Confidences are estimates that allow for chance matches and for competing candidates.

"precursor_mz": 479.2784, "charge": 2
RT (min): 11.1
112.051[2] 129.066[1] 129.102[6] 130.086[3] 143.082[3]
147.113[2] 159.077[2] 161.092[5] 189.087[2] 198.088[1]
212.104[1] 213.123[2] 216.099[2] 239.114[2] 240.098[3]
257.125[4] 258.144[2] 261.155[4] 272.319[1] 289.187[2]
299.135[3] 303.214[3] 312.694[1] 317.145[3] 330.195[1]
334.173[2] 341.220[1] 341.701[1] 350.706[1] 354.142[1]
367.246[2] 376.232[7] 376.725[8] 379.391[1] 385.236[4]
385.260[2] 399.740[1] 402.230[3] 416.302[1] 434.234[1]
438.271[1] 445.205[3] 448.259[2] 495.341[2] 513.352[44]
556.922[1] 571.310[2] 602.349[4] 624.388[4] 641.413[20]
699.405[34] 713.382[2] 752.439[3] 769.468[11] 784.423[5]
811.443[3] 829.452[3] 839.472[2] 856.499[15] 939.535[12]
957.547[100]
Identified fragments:
* 129.102 = y1-H2O
* 130.086 = y1-NH3
* 147.113 = y1
* 161.092 = a2
* 189.087 = b2
* 299.135 = b3-H2O
* 303.214 = y2
* 312.694 = y5-NH3^2
* 317.145 = b3
* 367.246 = internal PLR
* 376.725 = y6-NH3^2
* 385.236 = y6^2
* 416.302 = y3
* 445.205 = b4
* 495.341 = y4-H2O
* 513.352 = y4
* 624.388 = y5-NH3
* 641.413 = y5
* 752.439 = y6-NH3
* 769.468 = y6
* 811.443 = b7
* 839.472 = y7-NH3
* 856.499 = y7
* 957.547 = precursor
Candidate sequences:
1. TSQQPLRK	secure
Elemental formula: C40H72N14O13
Explained intensity: 67%
Bond coverage: 7 of 7
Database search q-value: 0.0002

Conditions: Material from Homo sapiens was analysed. Recorded for this sample: material: primary tumor tissue (colon); clinical group: gastrointestinal stromal tumor; extract: HLA class I peptides (W6/32 immunoprecipitation). Sample preparation did not include digestion with a protease. The spectra were recorded on Orbitrap Ascend.